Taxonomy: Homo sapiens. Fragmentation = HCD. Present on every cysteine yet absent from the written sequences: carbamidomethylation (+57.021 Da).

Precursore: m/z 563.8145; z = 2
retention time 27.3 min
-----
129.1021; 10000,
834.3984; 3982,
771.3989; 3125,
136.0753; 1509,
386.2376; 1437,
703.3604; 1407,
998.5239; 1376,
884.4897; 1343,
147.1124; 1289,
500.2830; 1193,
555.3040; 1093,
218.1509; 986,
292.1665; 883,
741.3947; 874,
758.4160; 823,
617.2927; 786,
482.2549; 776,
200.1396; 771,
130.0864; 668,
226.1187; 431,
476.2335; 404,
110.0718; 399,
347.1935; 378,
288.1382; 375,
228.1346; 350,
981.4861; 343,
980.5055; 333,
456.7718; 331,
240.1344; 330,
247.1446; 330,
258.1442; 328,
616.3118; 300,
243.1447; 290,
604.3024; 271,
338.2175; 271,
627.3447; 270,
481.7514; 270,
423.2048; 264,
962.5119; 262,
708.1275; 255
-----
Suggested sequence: KNIGVDNPAAK (99%)
Chemical formula: C48H83N15O16 | Precursor mass error: +0.2 ppm | Bonds covered: 7 of 10 | Protein: T-complex protein 1 subunit beta (CCT2, P78371) | Taxon: Homo sapiens
What each peak is: [(129.1021, "y1-H2O"), (130.0864, "y1-NH3"), (147.1124, "y1"), (200.1396, "y2-H2O"), (218.1509, "y2"), (226.1187, "b2-NH3"), (228.1346, "NI internal"), (240.1344, "PAA internal"), (243.1447, "b2"), (338.2175, "b3-H2O"), (386.2376, "y4"), (481.7514, "b10-H2O++"), (482.2549, "b10-NH3++"), (500.2830, "y5"), (555.3040, "parent-NH3++"), (627.3447, "b6"), (741.3947, "b7"), (771.3989, "y8"), (884.4897, "y9"), (962.5119, "b10-H2O"), (980.5055, "b10"), (981.4861, "y10-NH3"), (998.5239, "y10")]